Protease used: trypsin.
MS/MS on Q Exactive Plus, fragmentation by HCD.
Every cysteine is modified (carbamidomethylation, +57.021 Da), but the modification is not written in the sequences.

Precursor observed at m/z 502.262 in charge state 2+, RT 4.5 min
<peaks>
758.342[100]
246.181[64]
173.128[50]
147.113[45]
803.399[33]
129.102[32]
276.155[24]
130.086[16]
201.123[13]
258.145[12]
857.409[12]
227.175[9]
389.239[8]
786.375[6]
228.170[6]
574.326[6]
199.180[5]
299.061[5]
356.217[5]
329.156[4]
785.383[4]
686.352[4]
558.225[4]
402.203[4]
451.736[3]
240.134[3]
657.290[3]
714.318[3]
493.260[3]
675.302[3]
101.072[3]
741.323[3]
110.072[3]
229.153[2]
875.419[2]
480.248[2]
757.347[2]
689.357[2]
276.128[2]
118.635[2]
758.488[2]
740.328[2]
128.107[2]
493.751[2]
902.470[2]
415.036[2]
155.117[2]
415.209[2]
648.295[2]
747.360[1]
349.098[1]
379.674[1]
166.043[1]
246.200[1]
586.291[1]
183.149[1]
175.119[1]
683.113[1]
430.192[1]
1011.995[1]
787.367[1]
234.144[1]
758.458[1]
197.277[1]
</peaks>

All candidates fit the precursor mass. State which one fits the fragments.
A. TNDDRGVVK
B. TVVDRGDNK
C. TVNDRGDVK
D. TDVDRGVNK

C, TVNDRGDVK.

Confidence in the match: 0.99
Ion assignments:
147.113 y1+ +K
246.181 y2+ +V
574.326 y5+ +RGD
689.357 y6+ +D
803.399 y7+ +N
402.203 y7++
902.470 y8+ +V
451.736 y8++
201.123 b2+ +TV
430.192 b4+ +ND
586.291 b5+ +R
758.342 b7+ +GD
379.674 b7++
857.409 b8+ +V
129.102 y1-H2O+
130.086 y1-NH3+
228.170 y2-H2O+
229.153 y2-NH3+
785.383 y7-H2O+
786.375 y7-NH3+
740.328 b7-H2O+
173.128 a2+
493.260 precursor-H2O++
493.751 precursor-NH3++
329.156 internal-DRG